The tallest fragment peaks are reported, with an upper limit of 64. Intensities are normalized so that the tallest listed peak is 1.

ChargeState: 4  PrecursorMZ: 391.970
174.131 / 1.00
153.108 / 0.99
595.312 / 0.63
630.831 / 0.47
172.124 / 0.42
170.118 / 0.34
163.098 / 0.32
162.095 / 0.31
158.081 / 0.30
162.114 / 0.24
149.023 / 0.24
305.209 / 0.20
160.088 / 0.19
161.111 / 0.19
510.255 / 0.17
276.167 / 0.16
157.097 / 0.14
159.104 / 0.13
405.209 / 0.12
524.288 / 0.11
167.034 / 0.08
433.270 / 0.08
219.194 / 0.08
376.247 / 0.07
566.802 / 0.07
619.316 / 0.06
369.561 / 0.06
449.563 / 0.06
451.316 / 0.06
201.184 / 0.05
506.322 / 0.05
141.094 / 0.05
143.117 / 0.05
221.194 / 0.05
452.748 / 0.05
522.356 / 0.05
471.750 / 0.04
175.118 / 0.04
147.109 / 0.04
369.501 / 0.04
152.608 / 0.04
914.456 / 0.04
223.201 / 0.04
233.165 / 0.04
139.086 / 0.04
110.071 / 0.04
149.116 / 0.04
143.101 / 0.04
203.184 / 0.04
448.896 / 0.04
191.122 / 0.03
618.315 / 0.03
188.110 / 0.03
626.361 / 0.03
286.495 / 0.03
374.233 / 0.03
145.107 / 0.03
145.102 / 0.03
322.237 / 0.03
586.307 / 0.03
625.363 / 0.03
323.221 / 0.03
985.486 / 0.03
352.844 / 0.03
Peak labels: [(175.118, "y1"), (276.167, "y2"), (405.209, "y3"), (452.748, "y7(2+)"), (510.255, "y8(2+)"), (566.802, "y9(2+)"), (595.312, "y10(2+)"), (376.247, "b1"), (433.270, "b2"), (524.288, "b7(2+)"), (586.307, "y10-H2O(2+)")]
Putative peptide: (itraq8)-AGLDRETIETR
Match confidence: firm
Mods: an iTRAQ 8-plex tag on the N-terminus
Formula: C58[13C]7H113N20[15N]O23
Share of listed intensity explained: 18%
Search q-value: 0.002
Order taken from the database: R5-T7

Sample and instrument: Organism: Phaeodactylum tricornutum. Conditions of this sample: material: cells. Enzyme used for proteolysis: trypsin. Analysis was carried out on LTQ Orbitrap Velos.